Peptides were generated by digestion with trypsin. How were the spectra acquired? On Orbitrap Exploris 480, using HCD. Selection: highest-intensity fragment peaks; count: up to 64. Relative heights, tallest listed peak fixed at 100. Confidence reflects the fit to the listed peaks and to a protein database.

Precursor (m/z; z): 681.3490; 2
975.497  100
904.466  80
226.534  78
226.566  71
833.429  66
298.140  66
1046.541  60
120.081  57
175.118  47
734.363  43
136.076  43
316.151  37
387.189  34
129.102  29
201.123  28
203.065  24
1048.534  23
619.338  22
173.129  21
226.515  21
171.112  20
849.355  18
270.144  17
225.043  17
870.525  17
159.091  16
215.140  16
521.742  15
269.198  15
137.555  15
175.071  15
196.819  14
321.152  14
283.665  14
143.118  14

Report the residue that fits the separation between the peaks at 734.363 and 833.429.
Delta = 99.066; match: valine (V) (residue mass 99.068).

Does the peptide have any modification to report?
Modifications to report: none.

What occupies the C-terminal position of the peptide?
Arginine, R.

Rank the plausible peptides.
- DSLAAAVDELTTR (prob. 99%)

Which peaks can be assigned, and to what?
175.118 -> y1 | 619.338 -> y5 | 734.363 -> y6 | 833.429 -> y7 | 904.466 -> y8 | 975.497 -> y9 | 1046.541 -> y10 | 203.065 -> b2 | 316.151 -> b3 | 387.189 -> b4 | 298.140 -> b3-H2O | 175.071 -> a2 | 143.118 -> internal AV-CO | 171.112 -> internal AV | 173.129 -> internal SL-CO | 201.123 -> internal SL

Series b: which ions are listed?
b2, b3 and b4.

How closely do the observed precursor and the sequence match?
Since the calculated m/z is 681.3490, the error works out to 0.0 ppm.

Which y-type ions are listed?
y1, y5, y6, y7, y8, y9 and y10.

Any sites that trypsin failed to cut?
No missed sites.